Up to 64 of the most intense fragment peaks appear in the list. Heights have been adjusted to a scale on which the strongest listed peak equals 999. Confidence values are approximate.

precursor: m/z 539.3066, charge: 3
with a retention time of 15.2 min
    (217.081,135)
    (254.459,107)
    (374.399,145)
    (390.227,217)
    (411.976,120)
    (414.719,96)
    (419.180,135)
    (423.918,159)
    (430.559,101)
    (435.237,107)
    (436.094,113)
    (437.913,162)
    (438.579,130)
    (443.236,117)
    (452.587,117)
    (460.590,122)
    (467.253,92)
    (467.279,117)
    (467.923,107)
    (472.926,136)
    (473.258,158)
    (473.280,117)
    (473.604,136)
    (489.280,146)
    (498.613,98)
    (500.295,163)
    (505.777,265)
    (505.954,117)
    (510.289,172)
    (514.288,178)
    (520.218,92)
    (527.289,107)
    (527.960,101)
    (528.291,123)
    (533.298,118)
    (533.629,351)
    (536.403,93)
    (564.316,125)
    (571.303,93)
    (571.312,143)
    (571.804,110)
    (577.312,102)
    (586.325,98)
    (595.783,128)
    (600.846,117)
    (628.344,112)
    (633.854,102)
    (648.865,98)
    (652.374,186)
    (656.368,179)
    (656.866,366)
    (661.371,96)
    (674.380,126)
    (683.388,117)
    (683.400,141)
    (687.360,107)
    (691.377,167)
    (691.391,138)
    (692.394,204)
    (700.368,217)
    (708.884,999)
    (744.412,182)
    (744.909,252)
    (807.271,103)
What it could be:
* KAPSGRMSVLKNLQS: 85%
Molecular formula: C68H122N22O21S
Monoisotopic mass: 1614.8876 Da
Precursor mass error: +6.4 ppm
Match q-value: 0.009
From protein: Cholecystokinin (Cck, P09240)
Protein positions: 71-85
Organism: Mus musculus
Measured neutral mass: 1614.898 Da
Peaks accounted for:
y13++ 708.884
precursor-NH3+++ 533.629
b10-NH3++ 505.777
y14++ iso1 744.909
y13-NH3++ 700.368
y14++ 744.412
b10++ 514.288
y9++ 510.289
y13+++ iso1 473.258
y5-H2O 571.312
y13+++ 472.926
y2-NH3 217.081
precursor-H2O+++ 533.298
b13-NH3++ 683.388

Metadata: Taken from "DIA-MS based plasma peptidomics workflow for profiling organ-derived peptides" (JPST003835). Taxonomy: Mus musculus. Sample details: material: hippocampus; extract: endogenous peptide extract. The peptides under study were measured in the absence of a protease digestion step. The instrument in this experiment was timsTOF HT.